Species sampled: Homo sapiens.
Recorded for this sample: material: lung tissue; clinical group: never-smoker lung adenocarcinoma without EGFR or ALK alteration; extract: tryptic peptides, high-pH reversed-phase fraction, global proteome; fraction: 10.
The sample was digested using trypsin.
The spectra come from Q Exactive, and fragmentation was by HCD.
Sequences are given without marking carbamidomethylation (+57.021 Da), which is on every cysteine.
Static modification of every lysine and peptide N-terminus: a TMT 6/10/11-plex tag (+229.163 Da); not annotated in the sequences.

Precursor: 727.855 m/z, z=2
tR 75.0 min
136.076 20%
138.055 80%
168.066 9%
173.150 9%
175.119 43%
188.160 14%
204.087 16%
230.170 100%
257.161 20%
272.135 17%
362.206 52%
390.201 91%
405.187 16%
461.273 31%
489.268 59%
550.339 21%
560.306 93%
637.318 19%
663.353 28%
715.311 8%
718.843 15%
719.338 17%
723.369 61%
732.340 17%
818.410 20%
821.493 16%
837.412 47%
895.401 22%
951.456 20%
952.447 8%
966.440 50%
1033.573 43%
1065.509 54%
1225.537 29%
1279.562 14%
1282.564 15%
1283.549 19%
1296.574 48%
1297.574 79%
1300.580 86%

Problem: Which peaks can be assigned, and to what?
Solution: 175.12 -> y1 +R | 732.34 -> y6 | 895.40 -> y7 +Y | 966.44 -> y8 +A | 1065.51 -> y9 +V | 390.20 -> b1 +C | 489.27 -> b2 +V | 560.31 -> b3 +A | 723.37 -> b4 +Y | 837.41 -> b5 +N | 951.46 -> b6 +N | 272.14 -> y2-17 | 715.31 -> y6-17 | 362.21 -> a1 | 461.27 -> a2 | 718.84 -> prec-18^2 | 719.34 -> prec-17^2 | 136.08 -> immonium Y | 230.17 -> tag ion

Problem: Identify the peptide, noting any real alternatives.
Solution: CVAYNNQSNR
P(correct): 99%

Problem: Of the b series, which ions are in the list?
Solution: b1, b2, b3, b4, b5 and b6.

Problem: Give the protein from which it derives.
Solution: U3 small nucleolar RNA-associated protein 4 homolog (UTP4, Q969X6), residues 21 to 30.

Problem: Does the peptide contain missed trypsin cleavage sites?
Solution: No site was missed.

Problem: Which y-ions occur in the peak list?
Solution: y1, y6, y7, y8 and y9.